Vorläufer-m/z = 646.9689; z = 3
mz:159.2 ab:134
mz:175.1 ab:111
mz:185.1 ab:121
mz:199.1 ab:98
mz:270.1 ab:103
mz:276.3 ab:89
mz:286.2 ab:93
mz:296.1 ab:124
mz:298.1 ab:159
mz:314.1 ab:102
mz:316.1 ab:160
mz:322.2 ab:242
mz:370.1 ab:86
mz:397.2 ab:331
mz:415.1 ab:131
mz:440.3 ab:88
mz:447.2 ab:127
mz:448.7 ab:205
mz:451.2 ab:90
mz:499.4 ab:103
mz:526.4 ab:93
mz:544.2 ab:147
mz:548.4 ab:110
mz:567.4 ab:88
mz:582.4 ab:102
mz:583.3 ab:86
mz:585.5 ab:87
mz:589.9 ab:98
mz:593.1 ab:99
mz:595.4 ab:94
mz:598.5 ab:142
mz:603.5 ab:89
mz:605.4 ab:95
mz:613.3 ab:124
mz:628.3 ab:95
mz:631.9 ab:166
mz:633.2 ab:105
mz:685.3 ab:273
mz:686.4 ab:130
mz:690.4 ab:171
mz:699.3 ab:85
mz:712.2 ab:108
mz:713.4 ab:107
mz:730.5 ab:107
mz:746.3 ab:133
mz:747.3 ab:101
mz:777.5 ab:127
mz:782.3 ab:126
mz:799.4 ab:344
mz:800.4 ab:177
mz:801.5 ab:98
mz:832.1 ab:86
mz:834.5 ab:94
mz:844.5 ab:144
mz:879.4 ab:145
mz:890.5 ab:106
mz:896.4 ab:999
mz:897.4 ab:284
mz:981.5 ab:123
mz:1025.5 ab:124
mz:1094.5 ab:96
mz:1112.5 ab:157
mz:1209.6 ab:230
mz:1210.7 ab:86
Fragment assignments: {"175.1": "y1 +R", "322.2": "y2 +F", "451.2": "y3 +E", "685.3": "y5 +SF", "799.4": "y6 +N", "896.4": "y7 +P", "1025.5": "y8 +E", "1112.5": "y9 +S", "1209.6": "y10 +P", "605.4": "y10++", "316.1": "b2 +EW", "544.2": "b4 +VE", "628.3": "b11++", "782.3": "y6-NH3", "879.4": "y7-NH3", "298.1": "b2-H2O", "397.2": "b3-H2O", "613.3": "b5-H2O", "448.7": "y7++ or b8-H2O++", "159.2": "imm. W", "686.4": "y5 isotope", "800.4": "y6 isotope", "897.4": "y7 isotope", "1210.7": "y10 isotope"}
Best candidate: EWVESVPSEPNSFEFR
Est. probability: 0.99
Calculated mass: 1937.8796 Da | Share of listed intensity explained: 54% | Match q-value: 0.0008 | Neutral mass: 1937.885 Da

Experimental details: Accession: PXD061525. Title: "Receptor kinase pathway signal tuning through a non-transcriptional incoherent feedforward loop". Sample origin: Arabidopsis thaliana. Experimental condition: treatment: CLE45 peptide; material: roots; dose: 20 nM; time: 3 h treatment; extract: anti-GFP immunoprecipitate, gel lane 15-250 kDa. The peptides result from digestion with trypsin. Analysis was carried out on Orbitrap Fusion. Fragment tolerance: 0.5 m/z.